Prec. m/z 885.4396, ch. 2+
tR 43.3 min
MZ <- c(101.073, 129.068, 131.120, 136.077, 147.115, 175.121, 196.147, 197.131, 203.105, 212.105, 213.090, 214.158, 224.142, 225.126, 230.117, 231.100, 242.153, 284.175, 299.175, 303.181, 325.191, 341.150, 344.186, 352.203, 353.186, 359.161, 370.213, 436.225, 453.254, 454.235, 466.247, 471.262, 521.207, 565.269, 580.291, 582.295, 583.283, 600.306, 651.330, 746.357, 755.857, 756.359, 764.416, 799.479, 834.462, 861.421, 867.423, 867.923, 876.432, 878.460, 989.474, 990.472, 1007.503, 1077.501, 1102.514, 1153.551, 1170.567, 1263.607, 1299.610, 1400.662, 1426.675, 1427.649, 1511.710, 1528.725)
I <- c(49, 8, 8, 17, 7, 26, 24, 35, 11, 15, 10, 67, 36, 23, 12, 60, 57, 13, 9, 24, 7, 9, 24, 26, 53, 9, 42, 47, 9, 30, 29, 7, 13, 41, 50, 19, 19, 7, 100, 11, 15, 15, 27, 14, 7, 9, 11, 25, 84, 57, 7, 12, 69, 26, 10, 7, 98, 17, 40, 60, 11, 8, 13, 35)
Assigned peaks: 175.12 is y1, 303.18 is y2, 466.25 is y3, 580.29 is y4, 651.33 is y5, 764.42 is y6, 878.46 is y7, 1007.50 is y8, 1170.57 is y9, 1299.61 is y10, 1400.66 is y11, 1528.73 is y12, 242.15 is b2, 370.21 is b3, 471.26 is b4, 600.31 is b5, 990.47 is y8-NH3, 1153.55 is y9-NH3, 755.86 is y12-H2O(2+), 224.14 is b2-H2O, 225.13 is b2-NH3, 352.20 is b3-H2O, 353.19 is b3-NH3, 453.25 is b4-H2O, 454.24 is b4-NH3, 582.30 is b5-H2O, 583.28 is b5-NH3, 1102.51 is b9-NH3, 101.07 is a1, 214.16 is a2, 876.43 is precursor-H2O(2+), 203.11 is TE-CO internal, 212.11 is QT-H2O internal, 213.09 is TE-H2O internal, 230.12 is QT internal, 231.10 is TE internal, 299.18 is NIA internal, 341.15 is QTE-H2O internal, 359.16 is QTE internal, 136.08 is imm. Y, 756.36 is y12-H2O(2+) iso1
Proposed peptide: QLQTEYENIANYQR
Confidence: 99%
Also possible: n/a
Modified residues: none; Chemical formula: C76H116N22O27; Theoretical neutral mass: 1768.8380 Da; Precursor error: +15.0 ppm; Share of listed intensity explained: 78%; Observed mass: 1768.865 Da; Residues the ladder does not order: Q1-L2

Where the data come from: Experimental condition: material: bacterial cells; medium: meat simulation medium; time: exponential growth phase. Protease used: trypsin. Instrument and fragmentation method: Q Exactive HF-X, HCD.